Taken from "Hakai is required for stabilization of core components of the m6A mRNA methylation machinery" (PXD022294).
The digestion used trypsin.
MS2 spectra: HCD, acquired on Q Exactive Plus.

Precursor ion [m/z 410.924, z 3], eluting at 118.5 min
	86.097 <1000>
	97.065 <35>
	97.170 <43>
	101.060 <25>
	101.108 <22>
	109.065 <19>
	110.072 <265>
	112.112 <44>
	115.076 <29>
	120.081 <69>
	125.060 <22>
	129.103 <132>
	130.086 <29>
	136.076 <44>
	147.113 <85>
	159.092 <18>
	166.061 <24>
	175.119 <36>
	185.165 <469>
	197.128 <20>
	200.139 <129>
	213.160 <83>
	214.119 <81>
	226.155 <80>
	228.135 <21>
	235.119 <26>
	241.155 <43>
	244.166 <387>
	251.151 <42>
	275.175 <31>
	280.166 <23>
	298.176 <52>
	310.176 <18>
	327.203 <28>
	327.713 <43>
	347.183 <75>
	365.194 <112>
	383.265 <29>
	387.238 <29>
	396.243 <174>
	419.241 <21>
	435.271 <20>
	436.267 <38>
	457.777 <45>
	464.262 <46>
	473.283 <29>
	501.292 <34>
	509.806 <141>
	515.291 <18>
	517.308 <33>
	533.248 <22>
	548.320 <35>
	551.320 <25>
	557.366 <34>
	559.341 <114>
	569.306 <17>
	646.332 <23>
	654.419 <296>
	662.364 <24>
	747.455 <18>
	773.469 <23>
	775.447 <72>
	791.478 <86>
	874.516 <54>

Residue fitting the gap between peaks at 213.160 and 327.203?
Subtraction gives 114.043, which matches the residue mass of asparagine (N) (114.043).

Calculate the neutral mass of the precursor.
Take the m/z, subtract 1.00728, multiply what remains by 3, and you get 1229.750 Da.

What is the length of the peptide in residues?
11 residues.

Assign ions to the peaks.
147.113: y1 +K, 244.166: y2 +P, 557.366: y5 +SLL, 654.419: y6 +P, 327.713: y6 2+, 791.478: y7 +H, 396.243: y7 2+, 509.806: y9 2+ +NI, 559.341: y10 2+ +V, 213.160: b2 +LV, 327.203: b3 +N, 874.516: b8, 129.103: y1-H2O, 130.086: y1-NH3, 226.155: y2-H2O, 773.469: y7-H2O, 387.238: y7-H2O 2+, 501.292: y9-NH3 2+, 310.176: b3-NH3, 185.165: a2, 200.139: int. NI-CO, 214.119: int. VN, 228.135: int. NI, 235.119: int. HP, 251.151: int. IH, 280.166: int. PSL-H2O, 298.176: int. PSL, 365.194: int. NIH, 464.262: int. VNIH, 86.097: imm(L/I), 101.108: imm(K), 110.072: imm(H)

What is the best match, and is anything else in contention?
LVNIHPSLLPK
How sure: 99%

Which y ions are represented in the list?
y1, y2, y5, y6, y7, y9 and y10.

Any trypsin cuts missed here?
Missed cleavages: none.

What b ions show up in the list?
b2, b3 and b8.